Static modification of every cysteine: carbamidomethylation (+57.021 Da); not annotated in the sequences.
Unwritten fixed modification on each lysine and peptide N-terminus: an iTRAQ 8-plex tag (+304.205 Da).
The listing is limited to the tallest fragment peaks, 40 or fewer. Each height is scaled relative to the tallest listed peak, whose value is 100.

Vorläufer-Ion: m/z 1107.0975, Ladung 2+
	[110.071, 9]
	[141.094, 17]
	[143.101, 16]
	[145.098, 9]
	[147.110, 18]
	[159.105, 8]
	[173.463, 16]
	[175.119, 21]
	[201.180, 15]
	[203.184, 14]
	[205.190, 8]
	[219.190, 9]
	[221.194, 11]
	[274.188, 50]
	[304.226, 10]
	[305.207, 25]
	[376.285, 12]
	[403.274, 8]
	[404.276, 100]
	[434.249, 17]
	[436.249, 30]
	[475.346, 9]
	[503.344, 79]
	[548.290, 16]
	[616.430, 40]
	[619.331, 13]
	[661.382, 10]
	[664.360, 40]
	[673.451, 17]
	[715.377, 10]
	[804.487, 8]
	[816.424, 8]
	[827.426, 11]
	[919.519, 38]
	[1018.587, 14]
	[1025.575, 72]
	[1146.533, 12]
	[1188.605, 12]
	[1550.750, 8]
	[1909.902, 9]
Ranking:
* ENALNNLDPNIELNVAR, probability 90%
Mods: only the fixed ones
Calculated mass: 2212.1755 Da
Measured neutral mass: 2212.180 Da
Order not fixed by the main ion series: L4-D8, P9-A16
Ions assigned:
175.119,y1
434.249,b1
548.290,b2
619.331,b3
715.377,b4-NH3
1025.575,y9
1188.605,b8

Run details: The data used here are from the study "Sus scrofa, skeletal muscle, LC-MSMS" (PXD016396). Material from Sus scrofa domesticus was analysed. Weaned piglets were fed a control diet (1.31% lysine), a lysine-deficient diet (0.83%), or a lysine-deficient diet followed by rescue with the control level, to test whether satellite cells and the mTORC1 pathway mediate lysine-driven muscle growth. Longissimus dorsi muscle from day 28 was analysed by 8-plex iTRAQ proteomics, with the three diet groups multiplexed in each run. Recorded for this sample: run type: fraction series; strain: Duroc x Landrace x Large White crossbred; material: longissimus dorsi skeletal muscle; multiplexed diets: control (1.31% lysine), lysine deficiency (0.83% lysine), lysine rescue, pooled reference; fraction: 14. The enzyme used for digestion was trypsin. Run on Orbitrap Fusion, fragmented with HCD.